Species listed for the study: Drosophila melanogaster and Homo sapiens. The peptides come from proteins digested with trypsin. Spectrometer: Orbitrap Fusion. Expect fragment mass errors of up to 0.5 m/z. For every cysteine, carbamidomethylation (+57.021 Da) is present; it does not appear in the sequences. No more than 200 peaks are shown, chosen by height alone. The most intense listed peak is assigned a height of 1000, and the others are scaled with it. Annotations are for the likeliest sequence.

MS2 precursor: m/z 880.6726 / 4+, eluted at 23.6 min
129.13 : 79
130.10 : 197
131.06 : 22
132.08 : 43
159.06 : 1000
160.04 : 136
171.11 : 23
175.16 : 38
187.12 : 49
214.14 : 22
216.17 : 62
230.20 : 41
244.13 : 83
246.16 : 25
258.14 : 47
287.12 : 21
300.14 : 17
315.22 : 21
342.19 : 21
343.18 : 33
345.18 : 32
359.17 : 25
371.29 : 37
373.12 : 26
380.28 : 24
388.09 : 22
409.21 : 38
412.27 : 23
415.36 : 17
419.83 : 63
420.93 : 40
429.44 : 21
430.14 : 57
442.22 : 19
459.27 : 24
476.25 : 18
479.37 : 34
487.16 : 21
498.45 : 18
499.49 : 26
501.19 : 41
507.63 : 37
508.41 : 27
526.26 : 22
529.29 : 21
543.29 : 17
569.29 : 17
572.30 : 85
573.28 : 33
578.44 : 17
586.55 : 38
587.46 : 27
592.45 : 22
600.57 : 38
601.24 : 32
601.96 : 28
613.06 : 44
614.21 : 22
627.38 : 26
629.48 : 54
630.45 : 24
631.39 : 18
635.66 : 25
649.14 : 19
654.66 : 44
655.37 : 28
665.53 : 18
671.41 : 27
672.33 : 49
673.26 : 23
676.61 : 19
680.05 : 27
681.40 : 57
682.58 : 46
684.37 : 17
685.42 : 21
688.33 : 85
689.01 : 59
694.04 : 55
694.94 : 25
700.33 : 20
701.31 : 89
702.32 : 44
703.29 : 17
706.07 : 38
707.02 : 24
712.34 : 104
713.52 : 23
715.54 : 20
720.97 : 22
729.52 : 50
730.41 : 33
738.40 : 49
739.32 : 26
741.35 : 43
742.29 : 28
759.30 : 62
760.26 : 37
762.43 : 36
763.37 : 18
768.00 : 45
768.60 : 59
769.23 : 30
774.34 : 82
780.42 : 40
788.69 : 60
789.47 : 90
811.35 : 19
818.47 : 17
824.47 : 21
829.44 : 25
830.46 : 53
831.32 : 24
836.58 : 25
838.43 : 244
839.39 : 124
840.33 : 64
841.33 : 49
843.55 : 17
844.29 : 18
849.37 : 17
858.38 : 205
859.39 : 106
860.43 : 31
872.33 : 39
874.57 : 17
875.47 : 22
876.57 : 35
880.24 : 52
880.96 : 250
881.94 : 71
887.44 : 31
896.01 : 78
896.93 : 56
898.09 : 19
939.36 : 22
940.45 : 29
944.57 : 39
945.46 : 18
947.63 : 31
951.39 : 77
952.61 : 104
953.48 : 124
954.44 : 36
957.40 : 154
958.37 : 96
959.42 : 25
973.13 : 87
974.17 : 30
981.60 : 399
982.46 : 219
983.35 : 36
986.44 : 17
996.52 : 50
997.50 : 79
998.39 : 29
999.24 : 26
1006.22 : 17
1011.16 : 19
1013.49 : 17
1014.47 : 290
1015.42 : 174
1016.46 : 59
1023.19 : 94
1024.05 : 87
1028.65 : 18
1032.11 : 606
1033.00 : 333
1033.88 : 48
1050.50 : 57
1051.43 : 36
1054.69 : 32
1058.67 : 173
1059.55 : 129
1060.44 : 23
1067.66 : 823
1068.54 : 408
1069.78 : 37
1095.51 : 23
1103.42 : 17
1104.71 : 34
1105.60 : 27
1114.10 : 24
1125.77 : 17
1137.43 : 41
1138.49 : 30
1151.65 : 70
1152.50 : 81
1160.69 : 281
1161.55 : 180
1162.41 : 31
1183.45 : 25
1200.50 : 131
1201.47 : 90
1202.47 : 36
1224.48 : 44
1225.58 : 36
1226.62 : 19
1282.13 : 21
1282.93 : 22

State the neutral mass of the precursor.
By the relation M = (m/z − 1.00728) × 4, M is 3518.661 Da.

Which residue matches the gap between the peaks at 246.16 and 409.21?
The residue mass of tyrosine (Y) is 163.06, which matches the gap of 163.05.

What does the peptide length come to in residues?
Number of residues: 31.

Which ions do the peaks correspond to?
y1 +R (175.16) | y2 +A (246.16) | y3 +Y (409.21) | y4 +Y (572.30) | y5 +E (701.31) | y6 +H (838.43) | y7 +I (951.39) | y8 +V (1050.50) | y9 +S (1137.43) | y10 +S (1224.48) | y17²⁺ (981.60) | y18²⁺ +T (1032.11) | y18³⁺ (688.33) | y19²⁺ +A (1067.66) | y19³⁺ (712.34) | y20²⁺ +W (1160.69) | y20³⁺ (774.34) | b3 +KVN (342.19) | b6 +SNE (672.33) | b7 +S (759.30) | b8 +V (858.38) | b9 +V (957.40) | b10 +G (1014.47) | b11 +W (1200.50) | y19-H2O²⁺ (1058.67) | b19²⁺ or y18-H2O²⁺ (1023.19) | imm(W) (159.06) | y4 13C (573.28) | b6 13C (673.26) | y5 13C (702.32) | b7 13C (760.26) | y6 13C (839.39) | b8 13C (859.39) | b9 13C (958.37) | b10 13C (1015.42) | y8 13C (1051.43) | y9 13C (1138.49) | b11 13C (1201.47) | y10 13C (1225.58)

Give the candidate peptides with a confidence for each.
KVNSNESVVGWWATGNDVTNHSSVIHEYYAR
P(correct): 99%
Alternatives: none

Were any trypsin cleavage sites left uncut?
Yes; the enzyme missed 1, after K1.

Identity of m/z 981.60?
The ion y17²⁺ accounts for m/z 981.60: the last 17 residues (GNDVTNHSSVIHEYYAR), charge 2+.

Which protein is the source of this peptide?
Eukaryotic translation initiation factor 3 subunit F-1 (eIF3f1, Q9VN50, Drosophila melanogaster), residues 78 to 108.